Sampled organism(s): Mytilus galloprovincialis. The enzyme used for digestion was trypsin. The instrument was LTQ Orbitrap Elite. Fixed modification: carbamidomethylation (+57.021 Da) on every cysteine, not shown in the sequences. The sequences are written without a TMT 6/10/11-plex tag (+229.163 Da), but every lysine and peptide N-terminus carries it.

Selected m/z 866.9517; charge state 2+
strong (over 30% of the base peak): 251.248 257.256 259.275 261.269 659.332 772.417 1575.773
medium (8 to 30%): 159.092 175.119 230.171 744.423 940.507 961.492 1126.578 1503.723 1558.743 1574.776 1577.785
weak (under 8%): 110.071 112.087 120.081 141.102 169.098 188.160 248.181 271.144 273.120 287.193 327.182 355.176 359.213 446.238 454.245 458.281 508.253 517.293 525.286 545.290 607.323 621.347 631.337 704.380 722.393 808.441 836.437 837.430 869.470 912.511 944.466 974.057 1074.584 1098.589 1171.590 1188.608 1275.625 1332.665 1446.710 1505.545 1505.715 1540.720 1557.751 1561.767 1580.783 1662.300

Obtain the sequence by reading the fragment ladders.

At charge 2+, a precursor m/z of 866.9517 gives a neutral mass of 1731.889 Da.

y ladder, starting at 19.018 for water plus a proton, read from the C-terminus:
y1 175.119: +156.101 = R
y ion 508.253: +333.134 = tentatively F + W, or M(+15.99) + W, order unknown
y ion 607.323: +99.070 = V
y ion 961.492: +354.169 = an open gap
y ion 1074.584: +113.092 = L/I
y ion 1188.608: +114.024 = N
y ion 1332.665: +144.057 = tentatively G + S, order unknown
y ion 1446.710: +114.045 = N
Going from the last y ion to the whole peptide (MH+): 286.19 = G with the terminal +229.16

The b series goes from the N-terminus, and its starting value is a proton (1.007):
b1 287.193: +286.186 = G with the terminal +229.16
b ion 545.290: +258.097 = possibly E + E
b ion 659.332: +114.042 = N
b ion 772.417: +113.085 = L/I
b ion 869.470: +97.053 = P
b ion 940.507: +71.037 = A
b ion 1126.578: +186.071 = W

These singly charged ions give only part of the sequence: GN<144.057>NLPAWV<333.134>R. Leu and Ile weigh the same, so both are written L.

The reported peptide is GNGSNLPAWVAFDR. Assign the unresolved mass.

The gap of 144.057 is GS, calculated 144.053.
The gap of 333.134 is AFD, calculated 333.132.
Total: 1731.890 Da calculated, 1731.889 Da from the precursor.

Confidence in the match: 99%
Peak labels:
- 112.087: imm. R-NH3
- 120.081: imm. F
- 159.092: imm. W
- 175.119: y1
- 230.171: intact tag
- 273.120: y2-NH3
- 287.193: b1
- 355.176: int PAW
- 454.245: int PAWV
- 508.253: y4
- 517.293: a4
- 525.286: int PAWVA
- 545.290: b4
- 607.323: y5
- 631.337: a5
- 659.332: b5
- 744.423: a6
- 772.417: b6
- 869.470: b7
- 912.511: a8
- 940.507: b8
- 944.466: y8-NH3
- 961.492: y8
- 1074.584: y9
- 1098.589: a9
- 1126.578: b9
- 1171.590: y10-NH3
- 1188.608: y10
- 1332.665: y12
- 1446.710: y13